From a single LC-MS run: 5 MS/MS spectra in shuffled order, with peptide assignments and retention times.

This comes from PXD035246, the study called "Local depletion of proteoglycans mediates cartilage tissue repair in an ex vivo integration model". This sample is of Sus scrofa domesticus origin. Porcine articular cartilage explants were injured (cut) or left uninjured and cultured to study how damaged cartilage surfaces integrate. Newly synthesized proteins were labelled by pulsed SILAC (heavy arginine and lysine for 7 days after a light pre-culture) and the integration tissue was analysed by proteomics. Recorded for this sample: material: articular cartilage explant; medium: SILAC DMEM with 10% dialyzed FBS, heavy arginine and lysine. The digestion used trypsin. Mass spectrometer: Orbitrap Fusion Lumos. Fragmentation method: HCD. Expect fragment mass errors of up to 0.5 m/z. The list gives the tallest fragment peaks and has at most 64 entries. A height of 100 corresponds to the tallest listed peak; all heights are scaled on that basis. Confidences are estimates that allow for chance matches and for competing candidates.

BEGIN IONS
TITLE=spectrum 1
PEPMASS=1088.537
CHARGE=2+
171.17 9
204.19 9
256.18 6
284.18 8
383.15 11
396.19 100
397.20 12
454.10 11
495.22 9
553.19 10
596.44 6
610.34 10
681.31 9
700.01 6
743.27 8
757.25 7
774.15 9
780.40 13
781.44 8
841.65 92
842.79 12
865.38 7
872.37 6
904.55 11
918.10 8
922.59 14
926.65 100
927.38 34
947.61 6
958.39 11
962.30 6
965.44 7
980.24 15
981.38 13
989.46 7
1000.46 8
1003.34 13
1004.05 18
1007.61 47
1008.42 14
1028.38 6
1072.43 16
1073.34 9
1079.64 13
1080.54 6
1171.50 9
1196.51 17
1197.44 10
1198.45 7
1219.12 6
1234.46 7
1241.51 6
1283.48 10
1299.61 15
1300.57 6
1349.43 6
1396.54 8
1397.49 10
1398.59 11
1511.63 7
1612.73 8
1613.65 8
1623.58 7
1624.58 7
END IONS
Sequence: ITYGETGGNSPVQEFTVPGSK[+8.0142] [secure]
Assignments:
396.19 y4
397.20 y4 isotope
495.22 y5
596.44 y6
743.27 y7
865.38 a9
872.37 y8
962.30 b10-H2O
980.24 b10
1000.46 y9
1079.64 precursor-H2O++
1196.51 y11
1197.44 y11 isotope
1283.48 y12
1397.49 y13
1398.59 y13 isotope
1511.63 y15
1612.73 y16
1613.65 y16 isotope
Retention time: 47.7 min

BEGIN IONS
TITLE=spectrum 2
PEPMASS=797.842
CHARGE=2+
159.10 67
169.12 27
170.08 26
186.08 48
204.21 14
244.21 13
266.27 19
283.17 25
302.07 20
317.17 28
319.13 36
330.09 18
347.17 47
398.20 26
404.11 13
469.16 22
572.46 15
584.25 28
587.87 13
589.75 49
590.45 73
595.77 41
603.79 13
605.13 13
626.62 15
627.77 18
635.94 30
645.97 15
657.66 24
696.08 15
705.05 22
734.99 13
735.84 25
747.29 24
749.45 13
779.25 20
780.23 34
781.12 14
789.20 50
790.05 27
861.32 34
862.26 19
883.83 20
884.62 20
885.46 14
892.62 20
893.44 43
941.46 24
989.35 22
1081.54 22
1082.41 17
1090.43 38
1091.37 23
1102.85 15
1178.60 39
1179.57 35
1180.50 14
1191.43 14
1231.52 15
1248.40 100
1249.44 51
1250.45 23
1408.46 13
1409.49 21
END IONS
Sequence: WC[+57.0215]GTTQNYDADQK[+8.0142] [probable]
Assignments:
283.17 y2
319.13 a2
330.09 b2-NH3
347.17 b2
398.20 y3
404.11 b3
469.16 y4
584.25 y5
705.05 y12++
747.29 y6
789.20 precursor-H2O++
861.32 y7
862.26 y7 isotope
989.35 y8
1090.43 y9
1091.37 y9 isotope
1191.43 y10
1231.52 y11-NH3
1248.40 y11
1249.44 y11 isotope
1408.46 y12
Retention time: 29.2 min

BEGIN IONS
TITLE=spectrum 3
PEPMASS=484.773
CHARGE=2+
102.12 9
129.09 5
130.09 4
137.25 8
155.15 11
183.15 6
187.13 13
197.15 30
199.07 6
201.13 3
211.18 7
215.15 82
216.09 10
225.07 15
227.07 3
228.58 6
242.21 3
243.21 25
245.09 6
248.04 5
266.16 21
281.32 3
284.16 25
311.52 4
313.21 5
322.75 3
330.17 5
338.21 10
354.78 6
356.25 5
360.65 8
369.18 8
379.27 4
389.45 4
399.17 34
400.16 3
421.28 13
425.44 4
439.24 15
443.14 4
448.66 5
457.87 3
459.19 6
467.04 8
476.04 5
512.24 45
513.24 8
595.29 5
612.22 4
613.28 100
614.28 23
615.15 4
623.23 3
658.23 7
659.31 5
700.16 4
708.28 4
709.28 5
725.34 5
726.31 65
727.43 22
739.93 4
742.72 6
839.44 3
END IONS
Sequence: ELLTLDEK[+8.0142] [secure]
Assignments:
102.12 a1
155.15 y1
215.15 a2
225.07 b2-H2O
243.21 b2
266.16 y2-H2O
284.16 y2
338.21 b3-H2O
356.25 b3
399.17 y3
400.16 y3 isotope
439.24 b4-H2O
512.24 y4
513.24 y4 isotope
595.29 y5-H2O
613.28 y5
614.28 y5 isotope
708.28 y6-H2O
726.31 y6
727.43 y6 isotope
839.44 y7
Retention time: 40.2 min

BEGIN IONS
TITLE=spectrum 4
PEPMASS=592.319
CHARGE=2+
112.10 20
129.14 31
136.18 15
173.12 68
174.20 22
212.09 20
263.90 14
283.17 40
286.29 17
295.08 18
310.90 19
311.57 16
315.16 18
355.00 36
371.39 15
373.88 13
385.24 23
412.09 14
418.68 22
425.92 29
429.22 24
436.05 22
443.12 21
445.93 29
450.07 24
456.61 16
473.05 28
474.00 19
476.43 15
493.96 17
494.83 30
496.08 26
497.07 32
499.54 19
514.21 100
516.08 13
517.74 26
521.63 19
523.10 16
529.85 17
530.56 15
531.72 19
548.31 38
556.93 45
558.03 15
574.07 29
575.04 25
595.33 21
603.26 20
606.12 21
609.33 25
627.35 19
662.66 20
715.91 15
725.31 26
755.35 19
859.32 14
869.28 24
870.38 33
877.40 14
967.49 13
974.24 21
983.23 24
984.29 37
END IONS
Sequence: SLNNQIESIR[+10.0083] [secure]
Assignments:
173.12 a2
315.16 b3
385.24 y3
412.09 b4-NH3
429.22 b4
514.21 y4
556.93 b5
558.03 b5 isotope
627.35 y5
755.35 y6
869.28 y7 or b8-NH3
983.23 y8
Retention time: 93.2 min

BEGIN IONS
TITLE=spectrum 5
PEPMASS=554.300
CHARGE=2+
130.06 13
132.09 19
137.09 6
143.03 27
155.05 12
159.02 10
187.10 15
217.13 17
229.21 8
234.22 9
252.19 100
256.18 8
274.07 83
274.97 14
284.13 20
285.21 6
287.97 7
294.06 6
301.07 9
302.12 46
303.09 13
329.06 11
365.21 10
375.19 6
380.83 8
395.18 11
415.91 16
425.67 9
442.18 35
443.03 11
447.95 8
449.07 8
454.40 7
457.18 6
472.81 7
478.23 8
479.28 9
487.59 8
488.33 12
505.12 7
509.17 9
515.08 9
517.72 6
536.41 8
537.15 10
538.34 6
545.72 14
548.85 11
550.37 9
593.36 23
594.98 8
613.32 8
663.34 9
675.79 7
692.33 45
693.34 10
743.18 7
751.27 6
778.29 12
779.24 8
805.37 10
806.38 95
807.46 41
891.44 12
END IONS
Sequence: DWNVDLIPK[+8.0142] [secure]
Assignments:
137.09 y1-H2O
155.05 y1
159.02 imm W
252.19 y2
274.07 a2
284.13 b2-H2O
302.12 b2
365.21 y3
415.91 b3
478.23 y4
515.08 b4
593.36 y5
613.32 b5-NH3
692.33 y6
693.34 y6 isotope
743.18 b6
806.38 y7
807.46 y7 isotope
Retention time: 56.6 min